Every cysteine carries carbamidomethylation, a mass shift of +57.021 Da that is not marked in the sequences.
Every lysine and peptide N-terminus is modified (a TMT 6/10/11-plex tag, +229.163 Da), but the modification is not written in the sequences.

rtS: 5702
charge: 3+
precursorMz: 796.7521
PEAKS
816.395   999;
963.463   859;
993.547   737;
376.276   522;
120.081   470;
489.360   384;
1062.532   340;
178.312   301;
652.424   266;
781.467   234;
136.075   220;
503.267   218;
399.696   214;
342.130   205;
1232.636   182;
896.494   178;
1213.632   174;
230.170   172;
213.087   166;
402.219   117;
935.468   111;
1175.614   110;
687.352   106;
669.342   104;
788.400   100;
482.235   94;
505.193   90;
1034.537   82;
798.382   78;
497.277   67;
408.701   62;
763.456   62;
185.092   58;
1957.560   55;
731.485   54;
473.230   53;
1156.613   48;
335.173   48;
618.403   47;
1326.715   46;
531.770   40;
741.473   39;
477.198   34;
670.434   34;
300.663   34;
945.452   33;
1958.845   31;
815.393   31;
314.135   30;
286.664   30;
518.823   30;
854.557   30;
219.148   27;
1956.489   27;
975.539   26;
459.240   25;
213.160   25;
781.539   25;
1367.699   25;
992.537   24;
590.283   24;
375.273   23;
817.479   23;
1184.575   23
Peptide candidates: {"GDTPSEFVLGYPDEYIK": "confident"}
Mods: only the fixed ones
Chemical formula: C105[13C]8H168N20[15N]2O34
Precursor error: +1.8 ppm
Cleavages seen: 14 of 16
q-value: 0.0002
Precursor neutral mass: 2387.234 Da
Order not shown by the fragments: G1-D2, P4-S5
Interpreted peaks: 120.081: imm. F | 136.075: imm. Y | 185.092: internal PS | 213.087: internal PD | 213.160: internal VL | 230.170: intact tag | 314.135: internal DTP | 342.130: internal PDE | 376.276: y1 | 402.219: b2 | 489.360: y2 | 497.277: y6^2 | 503.267: b3 | 505.193: internal YPDE | 652.424: y3 | 669.342: b5-H2O | 687.352: b5 | 763.456: y4-H2O | 781.467: y4 | 788.400: a6 | 798.382: b6-H2O | 816.395: b6 | 896.494: y5 | 935.468: a7 | 945.452: b7-H2O | 963.463: b7 | 975.539: y6-H2O | 993.547: y6 | 1034.537: a8 | 1062.532: b8 | 1156.613: y7 | 1175.614: b9 | 1213.632: y8 | 1232.636: b10 | 1326.715: y9

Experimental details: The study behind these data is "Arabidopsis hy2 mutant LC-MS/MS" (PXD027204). Taxonomy: Arabidopsis thaliana. Sample details: strain: Col-4; material: seedlings; genotype: wild type; medium: half-strength Murashige and Skoog, 1% sucrose, agar; fraction: 5. Digested with trypsin. For these measurements the instrument was Orbitrap Fusion Lumos and fragmentation was done by HCD.